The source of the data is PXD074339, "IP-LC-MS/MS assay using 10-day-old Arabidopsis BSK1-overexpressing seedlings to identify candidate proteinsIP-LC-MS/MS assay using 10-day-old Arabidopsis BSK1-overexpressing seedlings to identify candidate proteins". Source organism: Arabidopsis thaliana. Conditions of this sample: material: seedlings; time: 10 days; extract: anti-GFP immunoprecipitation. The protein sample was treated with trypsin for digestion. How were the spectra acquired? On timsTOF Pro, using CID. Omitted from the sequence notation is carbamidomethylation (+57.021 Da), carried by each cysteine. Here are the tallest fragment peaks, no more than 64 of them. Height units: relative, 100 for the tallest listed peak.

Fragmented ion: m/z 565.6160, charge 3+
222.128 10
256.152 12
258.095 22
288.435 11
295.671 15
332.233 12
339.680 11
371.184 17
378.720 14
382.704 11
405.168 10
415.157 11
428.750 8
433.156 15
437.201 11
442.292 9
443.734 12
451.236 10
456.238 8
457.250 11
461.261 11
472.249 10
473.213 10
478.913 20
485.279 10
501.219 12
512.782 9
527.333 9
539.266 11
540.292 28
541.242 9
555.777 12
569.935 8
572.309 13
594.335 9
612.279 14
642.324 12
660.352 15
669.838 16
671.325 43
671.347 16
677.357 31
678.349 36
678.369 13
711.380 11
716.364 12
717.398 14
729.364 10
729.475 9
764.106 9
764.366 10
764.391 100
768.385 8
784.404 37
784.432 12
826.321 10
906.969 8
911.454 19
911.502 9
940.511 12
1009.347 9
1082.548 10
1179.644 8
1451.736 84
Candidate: DKPCIGLFSSEEKGK, probability 0.99
Modifications: only the fixed ones; Mass error: -4.9 ppm; Backbone bonds with an ion: 7 of 14; Neutral mass: 1693.826 Da
Assigned peaks:
y3 332.23
y6 677.36
y7 764.39
y7++ 382.70
y8 911.45
y8++ 456.24
y9++ 512.78
y13 1451.74
b4 501.22
b6 671.33
b7 784.40
y5-H2O 572.31